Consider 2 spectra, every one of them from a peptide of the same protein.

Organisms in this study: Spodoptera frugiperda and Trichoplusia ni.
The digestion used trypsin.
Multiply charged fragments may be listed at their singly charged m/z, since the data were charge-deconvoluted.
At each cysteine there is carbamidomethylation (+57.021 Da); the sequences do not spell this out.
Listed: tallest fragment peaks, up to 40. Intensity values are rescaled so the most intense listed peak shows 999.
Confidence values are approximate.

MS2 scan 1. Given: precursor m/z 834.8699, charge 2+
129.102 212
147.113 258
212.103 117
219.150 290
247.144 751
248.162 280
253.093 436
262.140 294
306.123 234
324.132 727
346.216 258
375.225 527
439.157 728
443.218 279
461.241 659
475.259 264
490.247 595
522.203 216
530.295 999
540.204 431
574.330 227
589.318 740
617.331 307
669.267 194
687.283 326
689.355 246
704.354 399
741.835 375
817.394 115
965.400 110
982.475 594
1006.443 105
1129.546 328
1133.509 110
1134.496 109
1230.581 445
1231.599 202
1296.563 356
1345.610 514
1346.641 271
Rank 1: DAHDTFFMSSPNATK (prob. 99%)
Identified fragments: 129.102 (y1-H2O), 147.113 (y1), 212.103 (int PN), 248.162 (y2), 253.093 (int HD), 306.123 (b3-H2O), 324.132 (b3), 439.157 (b4), 522.203 (b5-H2O), 530.295 (y5), 540.204 (b5), 617.331 (y6), 669.267 (b6-H2O), 687.283 (b6), 704.354 (y7), 741.835 (y13++), 817.394 (y8-H2O), 965.400 (b8), 982.475 (y9), 1129.546 (y10), 1230.581 (y11), 1345.610 (y12)

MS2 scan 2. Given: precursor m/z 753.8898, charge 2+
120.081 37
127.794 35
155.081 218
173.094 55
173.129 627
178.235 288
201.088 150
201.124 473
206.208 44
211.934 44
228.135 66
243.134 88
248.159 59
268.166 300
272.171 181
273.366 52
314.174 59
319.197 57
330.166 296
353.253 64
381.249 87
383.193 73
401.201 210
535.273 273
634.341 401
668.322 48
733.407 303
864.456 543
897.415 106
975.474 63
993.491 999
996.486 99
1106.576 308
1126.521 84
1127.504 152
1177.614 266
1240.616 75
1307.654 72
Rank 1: SLEALEMVVSEATK (prob. 99%)
Identified fragments: 155.081 (int AT-H2O), 173.094 (int AT), 173.129 (a2), 201.088 (int EA), 201.124 (b2), 243.134 (int LE), 248.159 (y2), 319.197 (y3), 330.166 (b3), 383.193 (b4-H2O), 401.201 (b4), 535.273 (y5), 634.341 (y6), 733.407 (y7), 864.456 (y8), 975.474 (y9-H2O), 993.491 (y9), 1106.576 (y10), 1177.614 (y11)

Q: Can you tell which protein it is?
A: phenylalanine--tRNA ligase (LOC113496381, A0A7E5VSX5, Trichoplusia ni).

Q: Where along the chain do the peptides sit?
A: SLEALEMVVSEATK (39-52), DAHDTFFMSSPNATK (266-280).

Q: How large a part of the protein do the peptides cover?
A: Coverage 6% (29/491 residues).